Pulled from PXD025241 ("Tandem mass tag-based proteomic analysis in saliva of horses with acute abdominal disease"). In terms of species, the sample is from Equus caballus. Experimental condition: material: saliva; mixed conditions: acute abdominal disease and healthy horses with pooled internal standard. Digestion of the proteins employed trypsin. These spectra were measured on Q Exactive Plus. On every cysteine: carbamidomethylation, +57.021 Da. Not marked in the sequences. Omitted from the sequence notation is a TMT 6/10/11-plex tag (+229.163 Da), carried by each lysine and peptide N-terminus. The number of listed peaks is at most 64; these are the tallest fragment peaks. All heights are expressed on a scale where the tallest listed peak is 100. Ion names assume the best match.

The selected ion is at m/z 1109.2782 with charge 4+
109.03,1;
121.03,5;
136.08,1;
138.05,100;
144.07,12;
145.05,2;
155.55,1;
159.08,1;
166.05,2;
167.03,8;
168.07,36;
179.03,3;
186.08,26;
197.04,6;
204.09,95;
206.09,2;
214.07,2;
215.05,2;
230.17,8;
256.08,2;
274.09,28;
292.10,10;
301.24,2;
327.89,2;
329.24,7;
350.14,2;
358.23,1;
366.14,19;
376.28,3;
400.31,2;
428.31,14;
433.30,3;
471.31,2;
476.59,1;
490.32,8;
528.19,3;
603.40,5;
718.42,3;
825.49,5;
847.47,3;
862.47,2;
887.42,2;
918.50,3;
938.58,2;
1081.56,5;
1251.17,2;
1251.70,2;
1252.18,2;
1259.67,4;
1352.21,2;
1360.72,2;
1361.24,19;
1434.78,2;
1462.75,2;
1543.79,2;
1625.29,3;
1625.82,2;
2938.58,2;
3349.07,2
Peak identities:
y1 +K: 376.28
y2 +G: 433.30
y3 +G: 490.32
y4 +L: 603.40
y5 +D: 718.42
y6 +E: 847.47
y7 +A: 918.50
y8 +Y: 1081.56
b1 +V: 329.24
b2 +V: 428.31
b7: 825.49
b8 +L: 938.58
a1: 301.24
a2: 400.31
HexNAc fragment: 138.05
HexNAc fragment: 144.07
HexNAc-2H2O: 168.07
HexNAc-H2O: 186.08
HexNAc: 204.09
NeuAc-H2O: 274.09
NeuAc: 292.10
HexHexNAc: 366.14
Hex2HexNAc: 528.19
Y1^2: 1361.24
Y2^2: 1462.75
Y3^2: 1543.79
internal-GT: 159.08
imm. Y: 136.08
intact tag: 230.17
Call: VVPGSGVLN[+1913.6770]GTQVYAEDLGGK isolated at M+2
Conf.: 90%
PTMs: an N-glycan of composition HexNAc4Hex5NeuAc1 on N9 | Calculated mass: 4431.0615 Da | Intensity explained: 85% | Protein match: Polymeric immunoglobulin receptor (PIGR, A0A9L0T780) | Protein positions: 227-247 | Precursor neutral mass: 4433.084 Da (M+2 peak) | Residues the ladder does not order: P3-V7, N9-V13